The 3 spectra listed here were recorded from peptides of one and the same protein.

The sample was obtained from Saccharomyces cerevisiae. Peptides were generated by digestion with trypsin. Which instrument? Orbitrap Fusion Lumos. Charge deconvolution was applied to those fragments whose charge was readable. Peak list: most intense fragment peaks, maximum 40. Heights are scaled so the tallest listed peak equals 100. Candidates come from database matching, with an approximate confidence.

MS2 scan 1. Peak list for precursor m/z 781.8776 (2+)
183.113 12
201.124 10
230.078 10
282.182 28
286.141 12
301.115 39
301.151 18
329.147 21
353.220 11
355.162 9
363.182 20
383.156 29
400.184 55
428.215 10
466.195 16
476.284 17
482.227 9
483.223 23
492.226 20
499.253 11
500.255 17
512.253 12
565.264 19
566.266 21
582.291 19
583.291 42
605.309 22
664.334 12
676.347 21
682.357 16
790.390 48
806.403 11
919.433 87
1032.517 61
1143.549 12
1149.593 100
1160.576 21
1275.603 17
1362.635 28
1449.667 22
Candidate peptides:
  ISSDQLENALEMGR [confident]
Fragment matches: b2-H2O = 183.113; b2 = 201.124; y3 = 363.182; int. LENA = 428.215; y4 = 492.226; y5 = 605.309; y6 = 676.347; y7 = 790.390; y8 = 919.433; y9 = 1032.517; y10-NH3 = 1143.549; y10 = 1160.576; y11 = 1275.603; y12 = 1362.635; y13 = 1449.667

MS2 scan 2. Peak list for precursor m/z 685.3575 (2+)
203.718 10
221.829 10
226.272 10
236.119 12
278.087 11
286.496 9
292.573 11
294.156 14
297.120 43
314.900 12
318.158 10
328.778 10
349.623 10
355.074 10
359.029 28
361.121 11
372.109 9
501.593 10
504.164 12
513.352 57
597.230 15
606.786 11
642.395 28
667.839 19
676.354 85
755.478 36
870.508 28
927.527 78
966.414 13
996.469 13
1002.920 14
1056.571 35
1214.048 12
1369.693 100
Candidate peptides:
  QGQEGDIEPLKR [confident]
Fragment matches: b3-NH3 = 297.120; y4 = 513.352; b6-H2O = 597.230; y5 = 642.395; prec-H2O^2 = 676.354; y6 = 755.478; y7 = 870.508; y8 = 927.527; y9 = 1056.571

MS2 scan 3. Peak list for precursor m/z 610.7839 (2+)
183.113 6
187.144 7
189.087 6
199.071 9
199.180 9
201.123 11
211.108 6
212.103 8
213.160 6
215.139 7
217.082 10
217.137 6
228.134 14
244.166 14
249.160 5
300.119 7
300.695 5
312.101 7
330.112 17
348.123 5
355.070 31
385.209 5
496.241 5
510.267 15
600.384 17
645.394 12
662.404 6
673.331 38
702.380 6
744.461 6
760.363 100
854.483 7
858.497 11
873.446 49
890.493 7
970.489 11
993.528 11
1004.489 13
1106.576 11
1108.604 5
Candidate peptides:
  ESMLSYSTFR [confident]
Fragment matches: int. LS-H2O = 183.113; a2 = 189.087; b2-H2O = 199.071; int. LS = 201.123; b2 = 217.082; b3-H2O = 330.112; b3 = 348.123; y4 = 510.267; y5 = 673.331; y6 = 760.363; y7 = 873.446; y8 = 1004.489

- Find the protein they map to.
  Ubiquitin carboxyl-terminal hydrolase 2 (UBP2, Q01476).

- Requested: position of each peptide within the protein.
  ESMLSYSTFR (107-116), ISSDQLENALEMGR (924-937), QGQEGDIEPLKR (1258-1269).

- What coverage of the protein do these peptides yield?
  The peptides cover 36 of the 1272 residues, i.e. 3%.